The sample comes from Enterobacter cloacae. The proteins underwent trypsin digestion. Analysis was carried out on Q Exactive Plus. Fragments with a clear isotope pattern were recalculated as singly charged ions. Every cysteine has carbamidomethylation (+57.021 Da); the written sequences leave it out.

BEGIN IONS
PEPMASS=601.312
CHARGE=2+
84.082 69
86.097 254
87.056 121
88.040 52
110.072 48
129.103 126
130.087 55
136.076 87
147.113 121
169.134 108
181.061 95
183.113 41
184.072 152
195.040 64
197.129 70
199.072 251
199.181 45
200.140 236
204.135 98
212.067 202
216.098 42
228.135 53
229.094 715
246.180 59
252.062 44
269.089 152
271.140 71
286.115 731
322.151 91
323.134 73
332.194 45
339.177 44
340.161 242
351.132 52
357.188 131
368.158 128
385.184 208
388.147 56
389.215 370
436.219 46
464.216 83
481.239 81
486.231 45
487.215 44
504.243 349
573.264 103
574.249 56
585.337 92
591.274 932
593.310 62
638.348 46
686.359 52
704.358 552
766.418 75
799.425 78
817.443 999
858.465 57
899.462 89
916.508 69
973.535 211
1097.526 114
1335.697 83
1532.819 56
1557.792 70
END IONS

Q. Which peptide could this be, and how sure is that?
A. NNGVLISN[Deamidated]GQGK
ID confidence: high

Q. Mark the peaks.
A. imm. K-17 = 84.08 | imm. L/I = 86.10 | a1 = 87.06 | y1-18 = 129.10 | y1-17 = 130.09 | y1 = 147.11 | y2 = 204.14 | b2-17 = 212.07 | b2 = 229.09 | b3-17 = 269.09 | internal-NGV = 271.14 | b3 = 286.12 | y3 = 332.19 | a4 = 357.19 | b4-17 = 368.16 | b4 = 385.18 | internal-SN[Deamidated]GQ = 388.15 | y4 = 389.22 | b5-17 = 481.24 | y5-17 = 487.22 | y5 = 504.24 | y6-18 = 573.26 | y6-17 = 574.25 | y6 = 591.27 | y7 = 704.36 | y8-18 = 799.43 | y8 = 817.44 | y9 = 916.51 | y10 = 973.54

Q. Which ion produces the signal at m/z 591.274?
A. It is y6 at m/z 591.274: the last 6 residues (SNGQGK), charge 1+.

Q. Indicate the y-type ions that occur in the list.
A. y1, y2, y3, y4, y5, y6, y7, y8, y9 and y10.

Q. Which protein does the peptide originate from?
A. Large ribosomal subunit assembly factor BipA (typA, A0A427KKT3), residues 484 to 495 (not unique: other genes encoding it, 1).

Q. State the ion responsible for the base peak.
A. m/z 817.443 = y8; the last 8 residues (LISNGQGK), charge 1+.